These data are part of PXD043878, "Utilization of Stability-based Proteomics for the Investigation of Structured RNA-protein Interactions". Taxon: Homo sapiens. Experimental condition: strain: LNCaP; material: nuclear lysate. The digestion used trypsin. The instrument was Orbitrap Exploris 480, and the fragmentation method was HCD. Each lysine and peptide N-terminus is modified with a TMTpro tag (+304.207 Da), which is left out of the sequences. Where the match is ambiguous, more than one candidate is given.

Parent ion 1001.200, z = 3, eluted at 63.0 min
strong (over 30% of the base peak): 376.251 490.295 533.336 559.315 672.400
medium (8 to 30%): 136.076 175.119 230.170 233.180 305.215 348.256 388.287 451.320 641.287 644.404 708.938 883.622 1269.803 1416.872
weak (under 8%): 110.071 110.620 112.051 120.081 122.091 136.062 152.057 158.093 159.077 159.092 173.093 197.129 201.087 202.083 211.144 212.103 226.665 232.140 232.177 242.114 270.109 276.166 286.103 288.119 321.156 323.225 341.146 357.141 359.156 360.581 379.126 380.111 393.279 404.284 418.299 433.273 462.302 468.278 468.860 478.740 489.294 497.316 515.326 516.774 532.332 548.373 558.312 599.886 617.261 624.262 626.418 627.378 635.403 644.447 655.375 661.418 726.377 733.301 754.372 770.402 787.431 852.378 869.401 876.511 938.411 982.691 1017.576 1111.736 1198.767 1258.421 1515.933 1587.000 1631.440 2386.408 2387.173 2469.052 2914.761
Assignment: ANC[+47.9847]IDSTASAEAVFASEVKK, strong
Modifications: trioxidation on C3
Molecular formula: C110[13C]21H216N26[15N]6O44S
Explained intensity: 36%
Bonds covered: 13 of 19
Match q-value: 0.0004
From protein: rRNA 2'-O-methyltransferase fibrillarin (FBL, P22087)
Protein's organism: Homo sapiens
Order not shown by the fragments: S6-A12
Fragment matches: F immonium = 120.081 | internal SAE-18 = 270.109 | internal SAE = 288.119 | whole tag = 305.215 | a_1 = 348.256 | internal ASAE = 359.156 | b_1 = 376.251 | internal NC[+47.9847]I = 379.126 | internal C[+47.9847]ID = 380.111 | y_1 = 451.320 | a_2 = 462.302 | b_2 = 490.295 | y_5^2+ = 599.886 | b_3-17 = 624.262 | y_6^2+ = 635.403 | b_3 = 641.287 | internal EVK = 661.418 | y_7^2+ = 708.938 | a_4 = 726.377 | b_4 = 754.372 | b_5-17 = 852.378 | b_5 = 869.401 | y_2 = 883.622 | y_3 = 982.691 | y_4 = 1111.736 | y_5 = 1198.767 | y_6 = 1269.803 | y_7 = 1416.872 | y_8 = 1515.933